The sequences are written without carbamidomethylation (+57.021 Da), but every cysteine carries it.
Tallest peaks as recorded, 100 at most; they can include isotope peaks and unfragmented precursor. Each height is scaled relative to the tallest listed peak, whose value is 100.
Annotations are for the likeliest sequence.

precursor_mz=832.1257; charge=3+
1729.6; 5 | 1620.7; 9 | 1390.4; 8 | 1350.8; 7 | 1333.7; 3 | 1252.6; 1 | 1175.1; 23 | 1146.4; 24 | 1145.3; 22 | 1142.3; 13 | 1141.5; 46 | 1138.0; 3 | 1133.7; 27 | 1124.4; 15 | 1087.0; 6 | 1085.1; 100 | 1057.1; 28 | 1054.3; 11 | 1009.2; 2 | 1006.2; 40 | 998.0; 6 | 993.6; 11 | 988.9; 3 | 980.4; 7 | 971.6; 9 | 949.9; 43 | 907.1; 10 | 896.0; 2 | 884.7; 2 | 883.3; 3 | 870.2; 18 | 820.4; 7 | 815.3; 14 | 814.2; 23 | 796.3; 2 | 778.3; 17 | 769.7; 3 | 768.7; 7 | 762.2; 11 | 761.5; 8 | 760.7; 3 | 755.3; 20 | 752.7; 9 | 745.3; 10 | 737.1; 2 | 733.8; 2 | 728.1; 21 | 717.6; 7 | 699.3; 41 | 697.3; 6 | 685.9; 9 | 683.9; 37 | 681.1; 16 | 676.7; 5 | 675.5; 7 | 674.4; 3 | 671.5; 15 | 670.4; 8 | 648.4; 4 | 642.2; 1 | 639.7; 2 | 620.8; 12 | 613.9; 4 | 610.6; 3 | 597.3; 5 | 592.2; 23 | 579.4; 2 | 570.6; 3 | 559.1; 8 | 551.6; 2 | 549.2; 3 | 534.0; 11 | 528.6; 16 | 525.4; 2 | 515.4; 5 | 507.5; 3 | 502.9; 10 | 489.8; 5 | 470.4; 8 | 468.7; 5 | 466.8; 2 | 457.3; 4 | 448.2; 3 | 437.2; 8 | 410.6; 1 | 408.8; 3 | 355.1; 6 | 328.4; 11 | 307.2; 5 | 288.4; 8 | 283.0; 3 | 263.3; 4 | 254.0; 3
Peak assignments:
1085.1 → y19++
1141.5 → y20++
949.9 → y16++
1006.2 → y17++
1175.1 → b21++
1145.3 → b11
755.3 → b8
870.2 → b9 or y14++
1124.4 → y9
685.9 → b13++
761.5 → y20+++
980.4 → b10-H2O
355.1 → a4
597.3 → b6
883.3 → y7
1252.6 → y10
Suggested sequence: LVIGTLSADKFPQIQFDLVFDK
P(correct): 99%
Competing matches: none found
Monoisotopic mass: 2493.3519 Da; Mass error: +1.3 ppm; Matched intensity: 36%; Bond coverage: 10 of 21; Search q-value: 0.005; Neutral mass: 2493.355 Da

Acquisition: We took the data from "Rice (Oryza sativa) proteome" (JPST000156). organism=Oryza sativa. The sample: material: undifferentiated cultured cells; extract: tryptic digest; fraction: SCX flow-through. The sample was digested using trypsin. Note that the data were acquired on LTQ Orbitrap with CID fragmentation. Fragment masses are of low resolution, good to about 0.5 m/z.